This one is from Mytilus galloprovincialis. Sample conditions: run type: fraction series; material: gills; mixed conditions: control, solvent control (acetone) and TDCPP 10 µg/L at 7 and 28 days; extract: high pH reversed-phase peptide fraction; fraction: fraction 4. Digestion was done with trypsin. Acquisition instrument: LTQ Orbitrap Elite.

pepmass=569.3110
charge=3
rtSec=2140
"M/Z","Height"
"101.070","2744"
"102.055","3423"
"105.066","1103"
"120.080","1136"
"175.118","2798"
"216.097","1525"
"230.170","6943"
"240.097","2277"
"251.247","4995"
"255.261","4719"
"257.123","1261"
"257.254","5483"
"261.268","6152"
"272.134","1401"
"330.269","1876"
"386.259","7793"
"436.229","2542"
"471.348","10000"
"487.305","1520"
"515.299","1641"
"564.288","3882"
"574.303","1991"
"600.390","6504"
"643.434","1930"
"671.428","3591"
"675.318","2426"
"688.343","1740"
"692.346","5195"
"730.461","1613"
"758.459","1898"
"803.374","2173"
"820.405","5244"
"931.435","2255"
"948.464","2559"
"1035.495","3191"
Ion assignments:
175.12  y1 +R
436.23  y3 +FN
564.29  y4 +Q
692.35  y5 +Q
820.41  y6 +Q
948.46  y7 +Q
1035.50  y8 +S
471.35  b2 +LK(+229.16)
600.39  b3 +E
671.43  b4 +A
758.46  b5 +S
272.13  y2-NH3
675.32  y5-NH3
803.37  y6-NH3
931.44  y7-NH3
643.43  a4
730.46  a5
216.10  internal SQ
257.12  internal QQ
487.31  internal K(+229.16)E
101.07  imm Q
102.06  imm E
120.08  imm F
230.17  intact tag
Rank 1: LK(+229.16)EASQQQQFNR, probability 99%
Modified residues: a TMT 6/10/11-plex tag on K2
Calculated mass: 1704.9110 Da
Mass error: +0.1 ppm
Cleavages seen: 9 of 11
Protein match: Spectrin alpha (MGAL_10B045158, A0A8B6D810)
Order taken from the database: L1-K2, F10-N11